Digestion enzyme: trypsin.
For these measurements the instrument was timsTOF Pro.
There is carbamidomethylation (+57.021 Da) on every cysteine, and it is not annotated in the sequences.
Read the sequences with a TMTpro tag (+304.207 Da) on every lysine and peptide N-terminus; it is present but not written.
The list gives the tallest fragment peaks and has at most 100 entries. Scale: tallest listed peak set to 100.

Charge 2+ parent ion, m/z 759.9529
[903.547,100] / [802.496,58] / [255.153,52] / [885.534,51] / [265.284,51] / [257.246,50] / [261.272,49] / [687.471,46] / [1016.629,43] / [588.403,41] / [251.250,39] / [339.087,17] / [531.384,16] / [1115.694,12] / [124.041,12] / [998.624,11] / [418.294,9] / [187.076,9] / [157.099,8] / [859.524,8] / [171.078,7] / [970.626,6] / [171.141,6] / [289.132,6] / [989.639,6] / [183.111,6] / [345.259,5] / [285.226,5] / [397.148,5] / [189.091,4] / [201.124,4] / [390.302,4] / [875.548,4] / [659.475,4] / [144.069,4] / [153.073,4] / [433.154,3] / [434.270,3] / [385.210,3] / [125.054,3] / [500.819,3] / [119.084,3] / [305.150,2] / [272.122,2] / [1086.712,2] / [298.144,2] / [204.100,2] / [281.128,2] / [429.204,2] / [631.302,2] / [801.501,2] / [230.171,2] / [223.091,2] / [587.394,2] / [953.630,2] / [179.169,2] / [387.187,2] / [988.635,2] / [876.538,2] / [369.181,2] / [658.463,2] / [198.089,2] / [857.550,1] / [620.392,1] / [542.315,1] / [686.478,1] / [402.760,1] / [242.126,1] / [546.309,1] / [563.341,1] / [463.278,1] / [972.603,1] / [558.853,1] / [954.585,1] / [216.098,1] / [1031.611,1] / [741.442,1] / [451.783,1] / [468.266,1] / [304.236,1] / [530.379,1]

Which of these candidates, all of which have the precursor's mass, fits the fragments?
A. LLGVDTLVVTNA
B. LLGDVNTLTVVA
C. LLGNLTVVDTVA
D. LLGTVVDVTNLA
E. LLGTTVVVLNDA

Result: A, LLGVDTLVVTNA.

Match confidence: firm
Peak annotations:
183.111 int(VT-H2O)
198.089 int(TN-H2O)
201.124 int(VT)
204.100 y2+
216.098 int(TN)
272.122 int(GVD)
305.150 y3+
385.210 int(LGVD)
387.187 y4-NH3+
390.302 a1+
418.294 b1+
531.384 b2+
588.403 b3+
659.475 a4+
687.471 b4+
802.496 b5+
875.548 a6+
885.534 b6-H2O+
903.547 b6+
988.635 a7+
998.624 b7-H2O+
1016.629 b7+
1115.694 b8+